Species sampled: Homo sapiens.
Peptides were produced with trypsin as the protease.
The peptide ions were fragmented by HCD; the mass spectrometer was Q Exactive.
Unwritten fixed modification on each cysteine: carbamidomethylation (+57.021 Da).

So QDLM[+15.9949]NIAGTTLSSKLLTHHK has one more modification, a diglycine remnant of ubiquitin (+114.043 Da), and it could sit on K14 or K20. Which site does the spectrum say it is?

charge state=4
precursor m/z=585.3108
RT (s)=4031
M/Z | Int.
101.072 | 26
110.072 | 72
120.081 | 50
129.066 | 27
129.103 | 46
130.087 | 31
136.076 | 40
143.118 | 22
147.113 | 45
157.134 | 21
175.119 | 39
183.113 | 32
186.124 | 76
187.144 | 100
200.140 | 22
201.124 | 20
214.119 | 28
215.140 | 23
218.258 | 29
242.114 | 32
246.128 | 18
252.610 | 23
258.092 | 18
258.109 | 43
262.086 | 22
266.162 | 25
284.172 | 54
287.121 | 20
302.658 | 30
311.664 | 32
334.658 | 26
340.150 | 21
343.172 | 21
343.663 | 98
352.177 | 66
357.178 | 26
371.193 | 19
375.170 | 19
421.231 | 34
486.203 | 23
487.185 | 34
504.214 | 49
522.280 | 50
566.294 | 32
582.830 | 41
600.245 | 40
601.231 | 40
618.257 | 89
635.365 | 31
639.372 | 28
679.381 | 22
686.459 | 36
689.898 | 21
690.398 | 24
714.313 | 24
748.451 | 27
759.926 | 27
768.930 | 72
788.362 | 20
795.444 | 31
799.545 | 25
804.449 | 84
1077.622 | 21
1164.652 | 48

The modification resides on K14; written in full, QDLM[+15.9949]NIAGTTLSSK[+114.0429]LLTHHK. There is a fit between y1+ at 147.113, y2+ at 284.172 and y4+ at 522.280 and K14, and none between y1+ at 147.113, y2+ at 284.172 and y4+ at 522.280 and K20.

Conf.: secure
Labelled peaks:
ion	m/z
a1+	101.072
H immonium	110.072
int AG	129.066
y1-H2O+	129.103
y1-NH3+	130.087
y1+	147.113
int LS-H2O	183.113
int TL-CO	187.144
int LS	201.124
int TL	215.140
int M[+15.9949]N	262.086
y2-H2O+	266.162
y2+	284.172
b3-NH3+	340.150
b3+	357.178
int LM[+15.9949]N	375.170
y3+	421.231
b4-H2O+	486.203
b4-NH3+	487.185
b4+	504.214
y4+	522.280
y9++	582.830
b5-H2O+	600.245
b5-NH3+	601.231
b5+	618.257
y5+	635.365
y10++	639.372
y11++	689.898
y11++ M+1	690.398
b6-NH3+	714.313
y6+	748.451
y13-H2O++	759.926
y13++	768.930
y14-H2O++	795.444
y14++	804.449
y8+	1077.622
y9+	1164.652